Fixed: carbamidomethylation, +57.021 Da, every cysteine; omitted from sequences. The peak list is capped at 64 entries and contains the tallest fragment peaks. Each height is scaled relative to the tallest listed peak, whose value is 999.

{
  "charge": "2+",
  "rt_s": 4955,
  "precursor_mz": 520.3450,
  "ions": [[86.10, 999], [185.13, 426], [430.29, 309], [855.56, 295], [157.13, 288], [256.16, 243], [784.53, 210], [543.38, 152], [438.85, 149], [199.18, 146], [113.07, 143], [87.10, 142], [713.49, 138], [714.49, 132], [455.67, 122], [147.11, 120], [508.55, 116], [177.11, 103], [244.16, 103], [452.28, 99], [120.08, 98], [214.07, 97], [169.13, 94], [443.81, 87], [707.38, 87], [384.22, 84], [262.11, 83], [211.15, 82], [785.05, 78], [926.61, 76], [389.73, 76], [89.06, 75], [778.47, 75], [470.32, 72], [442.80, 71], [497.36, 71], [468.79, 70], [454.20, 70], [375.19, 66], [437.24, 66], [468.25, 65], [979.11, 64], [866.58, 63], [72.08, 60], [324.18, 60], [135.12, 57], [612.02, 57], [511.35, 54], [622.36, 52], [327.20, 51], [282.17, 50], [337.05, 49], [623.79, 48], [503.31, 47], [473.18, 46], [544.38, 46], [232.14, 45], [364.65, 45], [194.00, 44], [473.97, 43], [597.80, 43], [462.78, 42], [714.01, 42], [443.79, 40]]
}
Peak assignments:
ion	m/z
y1+	147.11
y5+	543.38
y7+	713.49
y8+	784.53
y9+	855.56
y10+	926.61
b2+	185.13
b3+	256.16
b4+	327.20
b5+	384.22
a2+	157.13
parent-H2O++	511.35
immonium L/I	86.10
immonium L/I M+1	87.10
Suggested sequence: LAAAGILGILK (confidence 90%)
Theoretical neutral mass: 1038.6801 Da
Error: -4.5 ppm
Share of listed intensity explained: 45%
From protein: Phosphotransferase (L484_026284, W9R6M8)
Position in protein: 409-419

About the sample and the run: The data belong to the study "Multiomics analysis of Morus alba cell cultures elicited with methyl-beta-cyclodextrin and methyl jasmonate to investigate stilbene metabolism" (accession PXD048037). Sample origin: Morus alba. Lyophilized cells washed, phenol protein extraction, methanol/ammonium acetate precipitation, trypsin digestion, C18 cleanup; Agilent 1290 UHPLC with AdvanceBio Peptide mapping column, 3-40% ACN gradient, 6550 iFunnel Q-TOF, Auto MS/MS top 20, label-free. Sample details: material: suspension culture cells; extract: total protein, phenol extraction, tryptic digest; time: 48 h. Digest: trypsin. MS/MS on 6550 iFunnel Q-TOF LC/MS, fragmentation by CID.